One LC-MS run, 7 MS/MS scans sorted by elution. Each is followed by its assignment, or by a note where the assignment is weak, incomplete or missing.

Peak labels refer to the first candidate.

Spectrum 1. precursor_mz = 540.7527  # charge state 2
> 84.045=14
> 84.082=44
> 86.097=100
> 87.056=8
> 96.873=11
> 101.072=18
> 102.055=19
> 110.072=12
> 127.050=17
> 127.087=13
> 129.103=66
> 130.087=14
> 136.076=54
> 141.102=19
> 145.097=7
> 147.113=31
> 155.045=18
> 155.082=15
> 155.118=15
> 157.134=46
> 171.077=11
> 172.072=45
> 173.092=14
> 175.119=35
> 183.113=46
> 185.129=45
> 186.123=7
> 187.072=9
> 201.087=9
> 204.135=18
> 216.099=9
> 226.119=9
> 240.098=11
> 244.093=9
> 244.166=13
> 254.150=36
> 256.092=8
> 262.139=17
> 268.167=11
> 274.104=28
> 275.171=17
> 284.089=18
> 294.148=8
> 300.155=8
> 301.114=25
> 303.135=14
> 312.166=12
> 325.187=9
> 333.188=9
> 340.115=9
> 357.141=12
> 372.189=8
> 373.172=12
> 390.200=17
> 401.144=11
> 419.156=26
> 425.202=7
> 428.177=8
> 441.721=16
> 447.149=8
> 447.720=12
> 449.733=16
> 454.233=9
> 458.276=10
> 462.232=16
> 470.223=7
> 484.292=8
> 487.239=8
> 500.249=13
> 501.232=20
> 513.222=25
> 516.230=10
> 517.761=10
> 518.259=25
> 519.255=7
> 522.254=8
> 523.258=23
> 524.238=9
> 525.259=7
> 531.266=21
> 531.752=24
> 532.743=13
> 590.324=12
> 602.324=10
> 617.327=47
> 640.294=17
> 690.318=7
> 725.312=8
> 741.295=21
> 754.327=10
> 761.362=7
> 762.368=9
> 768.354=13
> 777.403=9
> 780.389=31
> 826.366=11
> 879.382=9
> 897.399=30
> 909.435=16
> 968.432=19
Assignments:
84.045 immonium E-H2O
84.082 immonium K-NH3
87.056 immonium N
101.072 immonium Q
102.055 immonium E
129.103 y1-H2O
130.087 y1-NH3
136.076 immonium Y
147.113 y1
155.045 b2-NH3
172.072 b2
262.139 y2
284.089 b3-NH3
301.114 b3
372.189 y3-H2O
373.172 y3-NH3
390.200 y3
447.149 b4-NH3
500.249 y4-H2O
501.232 y4-NH3
518.259 y4
519.255 internal-YVQQ
531.752 precursor-H2O(2+)
617.327 y5
780.389 y6
909.435 y7
Peptide matches: {"GNEYVQQN(+0.98)K": 0.99}
Modifications: deamidation on N8
Theoretical neutral mass: 1079.4884 Da
Bonds covered: 7 of 8
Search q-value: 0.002

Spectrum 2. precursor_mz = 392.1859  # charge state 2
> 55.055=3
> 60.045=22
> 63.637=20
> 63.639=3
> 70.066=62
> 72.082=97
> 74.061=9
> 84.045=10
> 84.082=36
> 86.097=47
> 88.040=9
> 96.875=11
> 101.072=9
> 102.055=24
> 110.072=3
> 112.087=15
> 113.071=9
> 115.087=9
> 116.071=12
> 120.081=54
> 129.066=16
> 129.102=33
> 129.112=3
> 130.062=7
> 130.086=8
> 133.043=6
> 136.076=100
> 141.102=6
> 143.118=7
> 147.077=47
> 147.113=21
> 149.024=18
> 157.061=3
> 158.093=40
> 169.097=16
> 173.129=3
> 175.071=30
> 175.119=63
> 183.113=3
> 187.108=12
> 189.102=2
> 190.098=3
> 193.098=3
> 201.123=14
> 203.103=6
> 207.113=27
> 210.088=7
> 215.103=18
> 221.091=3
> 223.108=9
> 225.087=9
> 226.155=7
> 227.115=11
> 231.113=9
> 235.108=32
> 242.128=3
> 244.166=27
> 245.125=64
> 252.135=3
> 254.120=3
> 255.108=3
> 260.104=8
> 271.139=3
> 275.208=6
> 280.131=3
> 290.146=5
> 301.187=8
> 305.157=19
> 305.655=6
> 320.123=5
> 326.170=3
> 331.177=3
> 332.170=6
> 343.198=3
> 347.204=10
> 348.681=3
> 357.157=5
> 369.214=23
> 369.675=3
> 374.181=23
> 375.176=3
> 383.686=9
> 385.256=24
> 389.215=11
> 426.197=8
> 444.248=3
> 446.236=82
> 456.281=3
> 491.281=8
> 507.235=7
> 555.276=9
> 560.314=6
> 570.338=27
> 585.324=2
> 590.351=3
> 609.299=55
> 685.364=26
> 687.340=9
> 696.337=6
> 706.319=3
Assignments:
60.045 a1
72.082 immonium V
88.040 immonium D
112.087 immonium R-NH3
129.112 immonium R
136.076 immonium Y
147.077 a2
157.061 b2-H2O
158.093 y1-NH3
175.071 b2
175.119 y1
290.146 y2
305.157 y5(2+)
320.123 b3-H2O
389.215 y3
446.236 y4
609.299 y5
696.337 y6
Peptide matches: {"SSYGVDR": 0.99}
Modifications: none
Theoretical neutral mass: 782.3559 Da
Bonds covered: 6 of 6
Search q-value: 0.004

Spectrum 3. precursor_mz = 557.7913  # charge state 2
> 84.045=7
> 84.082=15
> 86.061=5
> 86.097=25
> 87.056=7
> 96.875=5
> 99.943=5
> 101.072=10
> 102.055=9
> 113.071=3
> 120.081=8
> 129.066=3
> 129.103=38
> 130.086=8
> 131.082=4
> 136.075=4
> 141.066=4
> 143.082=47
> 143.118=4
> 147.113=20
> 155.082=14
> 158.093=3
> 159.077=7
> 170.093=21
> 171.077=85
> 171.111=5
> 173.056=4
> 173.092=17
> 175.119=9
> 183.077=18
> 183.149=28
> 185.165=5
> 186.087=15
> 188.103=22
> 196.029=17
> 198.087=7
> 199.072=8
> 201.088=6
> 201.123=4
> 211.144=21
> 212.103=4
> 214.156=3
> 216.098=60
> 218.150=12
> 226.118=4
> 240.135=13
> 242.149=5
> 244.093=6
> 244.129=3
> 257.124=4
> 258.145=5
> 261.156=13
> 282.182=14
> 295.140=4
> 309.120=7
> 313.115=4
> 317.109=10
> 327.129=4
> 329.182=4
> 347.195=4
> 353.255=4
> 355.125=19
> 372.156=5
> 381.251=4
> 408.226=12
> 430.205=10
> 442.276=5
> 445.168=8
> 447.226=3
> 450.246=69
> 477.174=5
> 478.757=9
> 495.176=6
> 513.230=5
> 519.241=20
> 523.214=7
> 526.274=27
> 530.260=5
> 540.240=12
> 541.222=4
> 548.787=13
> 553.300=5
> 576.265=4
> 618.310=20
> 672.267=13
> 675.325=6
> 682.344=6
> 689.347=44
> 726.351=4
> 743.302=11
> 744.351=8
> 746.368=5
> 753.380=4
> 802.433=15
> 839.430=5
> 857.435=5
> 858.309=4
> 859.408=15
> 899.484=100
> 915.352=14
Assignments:
84.045 immonium E-H2O
84.082 immonium K-NH3
86.097 immonium L/I
87.056 a1
102.055 immonium E
129.103 y1-H2O
130.086 y1-NH3
147.113 y1
188.103 a2
198.087 b2-H2O
201.123 y2-NH3
216.098 b2
218.150 y2
282.182 internal-PLA
295.140 b3-H2O
329.182 y3-H2O
347.195 y3
381.251 internal-PLAV
408.226 b4-H2O
450.246 y9(2+)
519.241 y5
548.787 precursor-H2O(2+)
553.300 internal-PLAVGD
618.310 y6
689.347 y7
802.433 y8
899.484 y9
Peptide matches: {"(+57.02)-GTPLAVGDEAK": 0.40}

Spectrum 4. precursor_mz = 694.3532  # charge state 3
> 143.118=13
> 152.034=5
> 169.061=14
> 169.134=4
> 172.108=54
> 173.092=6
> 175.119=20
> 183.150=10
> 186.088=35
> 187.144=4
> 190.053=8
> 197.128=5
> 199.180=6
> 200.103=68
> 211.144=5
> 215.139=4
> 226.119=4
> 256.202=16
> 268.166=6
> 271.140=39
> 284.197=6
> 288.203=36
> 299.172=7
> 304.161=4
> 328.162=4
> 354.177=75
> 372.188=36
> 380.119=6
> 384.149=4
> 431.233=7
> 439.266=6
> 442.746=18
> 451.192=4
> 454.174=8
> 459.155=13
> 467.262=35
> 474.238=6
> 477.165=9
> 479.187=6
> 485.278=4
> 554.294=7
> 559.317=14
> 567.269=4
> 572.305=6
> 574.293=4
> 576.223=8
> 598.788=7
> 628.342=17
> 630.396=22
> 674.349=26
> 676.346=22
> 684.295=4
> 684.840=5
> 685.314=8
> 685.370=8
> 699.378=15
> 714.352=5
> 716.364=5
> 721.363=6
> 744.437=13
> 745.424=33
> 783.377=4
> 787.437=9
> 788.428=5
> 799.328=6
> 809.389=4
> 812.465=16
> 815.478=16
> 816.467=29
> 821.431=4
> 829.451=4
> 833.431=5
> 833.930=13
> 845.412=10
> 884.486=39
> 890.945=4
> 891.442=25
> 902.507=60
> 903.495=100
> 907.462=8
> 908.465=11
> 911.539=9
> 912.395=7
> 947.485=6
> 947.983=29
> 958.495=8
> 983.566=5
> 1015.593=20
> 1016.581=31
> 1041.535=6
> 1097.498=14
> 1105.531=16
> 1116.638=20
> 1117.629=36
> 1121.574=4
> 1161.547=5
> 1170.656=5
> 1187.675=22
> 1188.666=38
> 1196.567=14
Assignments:
169.061 b2-NH3
175.119 y1
186.088 b2
288.203 y2
299.172 b3
384.149 internal-PGND
442.746 y8(2+)
485.278 y4-NH3
559.317 y5
598.788 b12(2+)
674.349 y6
714.352 b7
787.437 y7
833.930 y16(2+)
884.486 y8
891.442 y17(2+)
947.983 y18(2+)
1097.498 b11
1196.567 b12
Peptide matches: {"GQLDGSRPGNDVPLN(+0.98)GVDLR selected as M+1": 0.85}
Modifications: deamidation on N15
Theoretical neutral mass: 2079.0345 Da
Bonds covered: 11 of 19

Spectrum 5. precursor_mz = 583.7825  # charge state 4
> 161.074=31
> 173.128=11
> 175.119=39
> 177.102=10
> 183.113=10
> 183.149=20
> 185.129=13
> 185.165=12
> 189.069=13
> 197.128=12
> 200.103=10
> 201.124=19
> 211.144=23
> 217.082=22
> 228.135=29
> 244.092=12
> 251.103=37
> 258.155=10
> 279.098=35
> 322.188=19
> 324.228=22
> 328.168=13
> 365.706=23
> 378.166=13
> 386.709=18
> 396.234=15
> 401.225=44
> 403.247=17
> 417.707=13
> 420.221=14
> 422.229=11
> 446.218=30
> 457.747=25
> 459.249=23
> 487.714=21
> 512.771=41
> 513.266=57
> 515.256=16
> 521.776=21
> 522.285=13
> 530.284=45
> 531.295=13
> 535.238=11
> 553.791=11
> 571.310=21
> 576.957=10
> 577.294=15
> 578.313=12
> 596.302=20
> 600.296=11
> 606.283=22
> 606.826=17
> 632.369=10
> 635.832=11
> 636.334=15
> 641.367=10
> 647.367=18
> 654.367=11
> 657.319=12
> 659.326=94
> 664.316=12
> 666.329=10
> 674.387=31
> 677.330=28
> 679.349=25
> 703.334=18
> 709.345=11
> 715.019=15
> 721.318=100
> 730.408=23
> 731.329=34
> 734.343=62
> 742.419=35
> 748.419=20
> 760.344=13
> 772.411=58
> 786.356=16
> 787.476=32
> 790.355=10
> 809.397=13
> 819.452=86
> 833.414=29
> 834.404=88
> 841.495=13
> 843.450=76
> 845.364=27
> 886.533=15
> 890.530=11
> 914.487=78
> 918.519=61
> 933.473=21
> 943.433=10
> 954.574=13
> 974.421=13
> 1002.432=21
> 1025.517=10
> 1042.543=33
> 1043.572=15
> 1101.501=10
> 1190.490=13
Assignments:
161.074 a2
175.119 y1
189.069 b2
322.188 y2
386.709 y6(2+)
422.229 y7(2+)
446.218 b4
457.747 y8(2+)
459.249 y3
487.714 b9(2+)
512.771 y9-H2O(2+)
521.776 y9(2+)
530.284 y4
571.310 y10(2+)
600.296 b6
635.832 y11(2+)
636.334 y11(2+)+i
659.326 y5
679.349 y12(2+)
715.019 y19(3+)
731.329 b7
772.411 y6
843.450 y7
914.487 y8
974.421 b9
1025.517 y9-NH3
1042.543 y9
1190.490 b11
Peptide matches: {"GMTRPGMNESEVQAAIEAHFR selected as M+1": 0.99}
Modifications: none
Theoretical neutral mass: 2330.0896 Da
Bonds covered: 16 of 20
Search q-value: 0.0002

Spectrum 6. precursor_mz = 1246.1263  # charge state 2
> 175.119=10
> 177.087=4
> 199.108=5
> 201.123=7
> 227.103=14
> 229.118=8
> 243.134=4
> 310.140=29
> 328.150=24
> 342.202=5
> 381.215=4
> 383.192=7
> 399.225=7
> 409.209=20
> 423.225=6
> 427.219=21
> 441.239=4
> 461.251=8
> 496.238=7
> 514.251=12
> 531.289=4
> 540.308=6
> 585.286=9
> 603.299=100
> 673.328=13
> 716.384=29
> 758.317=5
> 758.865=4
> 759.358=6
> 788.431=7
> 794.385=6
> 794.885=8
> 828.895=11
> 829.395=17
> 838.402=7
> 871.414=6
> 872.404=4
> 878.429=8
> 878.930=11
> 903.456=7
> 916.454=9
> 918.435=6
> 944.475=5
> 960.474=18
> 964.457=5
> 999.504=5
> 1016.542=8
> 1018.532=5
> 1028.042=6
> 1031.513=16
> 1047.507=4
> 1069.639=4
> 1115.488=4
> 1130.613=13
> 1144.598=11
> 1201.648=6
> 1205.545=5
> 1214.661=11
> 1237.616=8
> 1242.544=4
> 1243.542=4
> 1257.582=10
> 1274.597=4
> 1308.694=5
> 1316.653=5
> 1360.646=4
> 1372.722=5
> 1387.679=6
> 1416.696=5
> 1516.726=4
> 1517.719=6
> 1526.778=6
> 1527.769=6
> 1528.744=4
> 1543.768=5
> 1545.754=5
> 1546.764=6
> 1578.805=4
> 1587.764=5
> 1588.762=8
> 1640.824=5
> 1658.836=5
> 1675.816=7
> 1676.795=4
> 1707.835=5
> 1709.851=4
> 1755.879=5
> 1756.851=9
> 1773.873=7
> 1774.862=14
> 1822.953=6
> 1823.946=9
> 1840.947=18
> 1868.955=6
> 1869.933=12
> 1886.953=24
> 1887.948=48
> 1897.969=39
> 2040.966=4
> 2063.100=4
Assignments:
177.087 y2
201.123 a2
229.118 b2
310.140 internal-PET-H2O
328.150 internal-PET
342.202 b3
399.225 internal-VIEG
427.219 internal-PETV
441.239 internal-LPET
514.251 internal-PETVS
585.286 y6-H2O
603.299 y6
716.384 y7
758.317 b7
758.865 b13(2+)
794.385 b14(2+)
794.885 b14(2+)+i
828.895 b15-H2O(2+)
829.395 b15-NH3(2+)
871.414 b8
878.429 b16-H2O(2+)
878.930 b16-NH3(2+)
999.504 b9
1257.582 b11-NH3
1274.597 b11
1387.679 b12
1516.726 b13
1517.719 b13+i
1587.764 b14
1588.762 b14+i
1756.851 b16-NH3
1773.873 b16
1774.862 b16+i
1822.953 b17-CH4SO
1823.946 b17-CH4SO+i
1868.955 b17-H2O
1869.933 b17-NH3
1886.953 b17
1887.948 b17+i
1897.969 y18-CH4SO
Peptide matches: {"EVIEGDDLKQM(+15.99)LEASVLPETVSA selected as M+2": 0.95}
Modifications: oxidation on M11
Theoretical neutral mass: 2488.2255 Da
Bonds covered: 12 of 22
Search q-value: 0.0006

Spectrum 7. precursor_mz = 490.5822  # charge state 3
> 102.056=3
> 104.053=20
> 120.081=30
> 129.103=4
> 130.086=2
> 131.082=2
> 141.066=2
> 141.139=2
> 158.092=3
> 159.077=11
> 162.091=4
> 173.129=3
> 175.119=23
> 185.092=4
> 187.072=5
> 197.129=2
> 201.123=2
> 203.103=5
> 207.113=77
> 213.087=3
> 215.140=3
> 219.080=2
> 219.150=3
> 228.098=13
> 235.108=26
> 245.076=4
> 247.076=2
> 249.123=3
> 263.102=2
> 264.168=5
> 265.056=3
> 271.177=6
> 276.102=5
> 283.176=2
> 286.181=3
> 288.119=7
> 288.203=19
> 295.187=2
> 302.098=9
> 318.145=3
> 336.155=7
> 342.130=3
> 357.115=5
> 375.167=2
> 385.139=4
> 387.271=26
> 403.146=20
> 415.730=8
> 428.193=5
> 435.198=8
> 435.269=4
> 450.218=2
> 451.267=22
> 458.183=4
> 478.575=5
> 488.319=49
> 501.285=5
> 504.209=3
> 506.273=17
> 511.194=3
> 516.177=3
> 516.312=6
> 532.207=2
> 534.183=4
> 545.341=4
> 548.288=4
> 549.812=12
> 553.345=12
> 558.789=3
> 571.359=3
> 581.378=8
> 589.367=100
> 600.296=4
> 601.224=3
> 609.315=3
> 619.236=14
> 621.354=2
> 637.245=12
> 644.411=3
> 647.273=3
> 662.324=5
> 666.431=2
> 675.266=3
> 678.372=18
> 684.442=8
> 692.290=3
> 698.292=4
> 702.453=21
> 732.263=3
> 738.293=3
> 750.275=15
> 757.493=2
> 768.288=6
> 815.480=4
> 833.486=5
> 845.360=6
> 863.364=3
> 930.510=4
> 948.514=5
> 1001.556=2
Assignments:
102.056 immonium E
104.053 immonium M
120.081 immonium F
131.082 internal-TG-CO
141.066 internal-TG-H2O
158.092 y1-NH3
159.077 internal-TG
173.129 internal-TV-CO
175.119 y1
185.092 internal-TT-H2O
187.072 internal-GE
197.129 internal-LT-H2O
201.123 internal-TV
203.103 internal-TT
207.113 a2
215.140 internal-LT
219.080 internal-DM-CO
235.108 b2
245.076 internal-ED
247.076 internal-DM
249.123 internal-FT
271.177 y2-NH3
286.181 y5-H2O(2+)
288.119 internal-TGE
288.203 y2
295.187 y5(2+)
302.098 internal-GED
318.145 b3-H2O
336.155 b3
375.167 b4-H2O
387.271 y3
403.146 internal-TGED
488.319 y4
504.209 b5-H2O
558.789 y10-H2O(2+)
571.359 y5-H2O
589.367 y5
609.315 y11-H2O(2+)
619.236 b6-H2O
637.245 b6
684.442 y6-H2O
702.453 y6
750.275 b7-H2O
768.288 b7
815.480 y7-H2O
833.486 y7
863.364 b8-H2O
930.510 y8-H2O
948.514 y8
Peptide matches: {"SFTGEDMLTTVLR": 0.99}
Modifications: none
Theoretical neutral mass: 1468.7232 Da
Bonds covered: 10 of 12
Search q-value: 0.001

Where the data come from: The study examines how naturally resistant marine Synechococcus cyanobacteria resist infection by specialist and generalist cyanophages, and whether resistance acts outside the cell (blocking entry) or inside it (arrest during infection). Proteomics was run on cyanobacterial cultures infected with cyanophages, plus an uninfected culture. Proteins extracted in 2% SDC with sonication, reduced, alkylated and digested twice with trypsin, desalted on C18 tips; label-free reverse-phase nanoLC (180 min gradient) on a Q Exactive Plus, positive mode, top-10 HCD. Digestion enzyme: trypsin. Which fragmentation method? HCD.